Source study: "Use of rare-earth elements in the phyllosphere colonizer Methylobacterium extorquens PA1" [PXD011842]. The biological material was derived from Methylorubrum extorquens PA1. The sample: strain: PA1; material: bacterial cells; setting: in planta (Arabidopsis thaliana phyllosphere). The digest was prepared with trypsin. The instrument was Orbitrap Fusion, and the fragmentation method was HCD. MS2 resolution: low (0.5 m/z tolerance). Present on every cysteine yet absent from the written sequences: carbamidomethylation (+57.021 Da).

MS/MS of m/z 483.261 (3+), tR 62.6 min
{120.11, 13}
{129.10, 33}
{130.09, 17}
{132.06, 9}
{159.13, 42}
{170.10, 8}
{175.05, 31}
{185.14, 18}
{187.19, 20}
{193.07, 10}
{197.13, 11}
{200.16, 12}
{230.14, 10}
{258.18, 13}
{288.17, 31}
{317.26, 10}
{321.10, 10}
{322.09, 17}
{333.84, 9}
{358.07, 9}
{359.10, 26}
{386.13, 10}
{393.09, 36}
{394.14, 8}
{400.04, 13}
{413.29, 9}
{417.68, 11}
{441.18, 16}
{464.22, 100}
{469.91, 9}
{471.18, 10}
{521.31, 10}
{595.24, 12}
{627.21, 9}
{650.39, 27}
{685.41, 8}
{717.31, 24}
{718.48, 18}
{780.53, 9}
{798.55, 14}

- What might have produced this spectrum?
  1) AKQILDEWAAFR, probability 99%

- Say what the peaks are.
  120.11 = imm F; 159.13 = imm W; 175.05 = y1; 197.13 = y3^2+; 200.16 = b2; 322.09 = y2; 393.09 = y3; 394.14 = y3 isotope; 400.04 = b7^2+; 441.18 = b4; 464.22 = y4; 650.39 = y5; 798.55 = b7

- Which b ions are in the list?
  b2, b4 and b7.

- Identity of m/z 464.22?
  m/z 464.22 represents y4, namely the last 4 residues (AAFR), charge 1+.

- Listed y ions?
  y1, y2, y3, y4 and y5.

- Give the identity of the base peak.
  m/z 464.22 corresponds to y4, i.e. the last 4 residues (AAFR), charge 1+.